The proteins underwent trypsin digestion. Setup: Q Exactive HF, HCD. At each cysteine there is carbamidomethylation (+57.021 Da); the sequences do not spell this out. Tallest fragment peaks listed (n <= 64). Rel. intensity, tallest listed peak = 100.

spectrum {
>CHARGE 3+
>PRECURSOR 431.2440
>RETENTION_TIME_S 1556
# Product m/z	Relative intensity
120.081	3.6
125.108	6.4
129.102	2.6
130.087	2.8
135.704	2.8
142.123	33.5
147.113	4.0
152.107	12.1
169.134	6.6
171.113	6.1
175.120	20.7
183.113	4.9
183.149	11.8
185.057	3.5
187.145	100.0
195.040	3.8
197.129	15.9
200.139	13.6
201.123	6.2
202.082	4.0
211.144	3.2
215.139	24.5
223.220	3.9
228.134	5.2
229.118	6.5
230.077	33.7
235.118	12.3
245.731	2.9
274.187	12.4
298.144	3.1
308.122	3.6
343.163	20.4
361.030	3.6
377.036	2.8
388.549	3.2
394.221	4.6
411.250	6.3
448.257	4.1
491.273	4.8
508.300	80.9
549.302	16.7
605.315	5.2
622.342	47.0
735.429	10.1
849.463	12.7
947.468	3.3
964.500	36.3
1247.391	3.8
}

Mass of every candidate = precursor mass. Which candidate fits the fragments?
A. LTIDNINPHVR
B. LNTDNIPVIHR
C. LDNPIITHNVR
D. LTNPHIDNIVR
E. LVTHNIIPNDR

LTIDNINPHVR, option A.

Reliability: 99%
Fragment ions: {"175.120": "y1", "187.145": "a2", "197.129": "b2-18", "200.139": "internal-NI-28", "201.123": "internal-ID-28", "202.082": "internal-DN-28", "215.139": "b2", "228.134": "internal-NI", "229.118": "internal-ID", "230.077": "internal-DN", "235.118": "internal-PH", "274.187": "y2", "343.163": "internal-IDN", "394.221": "y3-17", "411.250": "y3", "491.273": "y4-17", "508.300": "y4", "605.315": "y5-17", "622.342": "y5", "735.429": "y6", "849.463": "y7", "947.468": "y8-17", "964.500": "y8"}